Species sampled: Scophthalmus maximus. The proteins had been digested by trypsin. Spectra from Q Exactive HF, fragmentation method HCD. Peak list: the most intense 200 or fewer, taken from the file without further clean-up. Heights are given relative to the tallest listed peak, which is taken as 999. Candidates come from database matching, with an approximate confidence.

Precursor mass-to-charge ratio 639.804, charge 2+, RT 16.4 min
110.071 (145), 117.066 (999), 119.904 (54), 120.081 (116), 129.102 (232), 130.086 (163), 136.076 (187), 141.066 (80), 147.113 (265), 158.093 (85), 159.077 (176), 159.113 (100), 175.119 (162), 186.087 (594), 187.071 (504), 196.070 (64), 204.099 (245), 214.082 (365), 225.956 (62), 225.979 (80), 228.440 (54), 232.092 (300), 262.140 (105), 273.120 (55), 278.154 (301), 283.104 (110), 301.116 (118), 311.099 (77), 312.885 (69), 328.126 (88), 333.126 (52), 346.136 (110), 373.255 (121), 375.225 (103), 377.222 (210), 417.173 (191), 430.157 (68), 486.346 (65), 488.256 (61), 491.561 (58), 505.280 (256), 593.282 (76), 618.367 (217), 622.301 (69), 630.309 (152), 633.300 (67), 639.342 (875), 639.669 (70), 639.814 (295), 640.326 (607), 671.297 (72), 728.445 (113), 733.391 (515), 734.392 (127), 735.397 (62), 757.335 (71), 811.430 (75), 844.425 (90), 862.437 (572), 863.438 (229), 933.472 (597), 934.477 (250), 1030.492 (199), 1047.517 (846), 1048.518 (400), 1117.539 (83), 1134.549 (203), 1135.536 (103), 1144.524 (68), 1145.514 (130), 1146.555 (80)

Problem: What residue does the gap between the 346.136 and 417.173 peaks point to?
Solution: The spacing comes out at 71.037. That corresponds to alanine (A), residue mass 71.037.

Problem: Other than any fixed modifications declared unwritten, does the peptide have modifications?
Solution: Yes, the peptide is modified: carbamidomethylation on the N-terminus.

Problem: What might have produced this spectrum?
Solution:
1. (cam)-SSNAEDIQVMK | 0.85
2. something else | 0.15

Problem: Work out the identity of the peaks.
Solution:
117.066 a_1
1047.517 y_9
933.472 y_8
186.087 int(NA)
862.437 y_7
733.391 y_6
1048.518 y_9 isotope
214.082 b_2-H2O
278.154 y_2
232.092 b_2
147.113 y_1
505.280 y_4
934.477 y_8 isotope
204.099 a_2
129.102 y_1-H2O
863.438 y_7 isotope
618.367 y_5
377.222 y_3
1134.549 y_10
1030.492 y_9-NH3
417.173 b_4
130.086 y_1-NH3
734.392 y_6 isotope
346.136 b_3
844.425 y_7-H2O
328.126 b_3-H2O
158.093 int(NA-CO)
430.157 int(NAED)
735.397 y_6 2nd isotope
488.256 y_4-NH3
273.120 int(SNA)

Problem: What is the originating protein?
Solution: chymotrypsin (A0A8D2ZTJ8), residues 1459 to 1469; the same sequence is also encoded elsewhere (other genes: 1).

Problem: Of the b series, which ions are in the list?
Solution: b2, b3 and b4.